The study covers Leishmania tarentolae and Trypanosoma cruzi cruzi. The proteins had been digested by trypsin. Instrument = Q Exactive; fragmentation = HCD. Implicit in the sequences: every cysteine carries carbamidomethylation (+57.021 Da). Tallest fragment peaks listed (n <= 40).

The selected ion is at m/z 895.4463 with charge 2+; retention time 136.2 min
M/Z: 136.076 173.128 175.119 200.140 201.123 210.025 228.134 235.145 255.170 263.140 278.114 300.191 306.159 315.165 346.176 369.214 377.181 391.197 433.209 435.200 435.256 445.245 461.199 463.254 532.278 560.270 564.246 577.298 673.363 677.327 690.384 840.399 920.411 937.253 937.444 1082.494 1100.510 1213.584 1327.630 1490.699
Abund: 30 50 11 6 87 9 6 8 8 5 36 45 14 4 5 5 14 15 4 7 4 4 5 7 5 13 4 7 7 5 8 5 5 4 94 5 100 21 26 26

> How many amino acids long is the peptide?
Length: 14 residues.

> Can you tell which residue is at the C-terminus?
R = arginine.

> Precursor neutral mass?
Mass (neutral) 1788.878 Da, computed as (m/z − 1.00728) × 2.

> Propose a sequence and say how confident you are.
- SLVYNIYPYLEEMR: 99%

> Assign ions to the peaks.
136.08: imm(Y)
173.13: a2
175.12: y1
200.14: NI-CO internal
201.12: b2
228.13: NI internal
235.15: VY-CO internal
263.14: VY internal
278.11: YN internal
300.19: b3
306.16: y2
377.18: VYN internal
391.20: YNI internal
435.20: y3
445.25: b4-H2O
463.25: b4
560.27: b5-NH3
564.25: y4
577.30: b5
673.36: b6-NH3
677.33: y5
690.38: b6
840.40: y6
920.41: y7-NH3
937.44: y7
1082.49: y8-H2O
1100.51: y8
1213.58: y9
1327.63: y10
1490.70: y11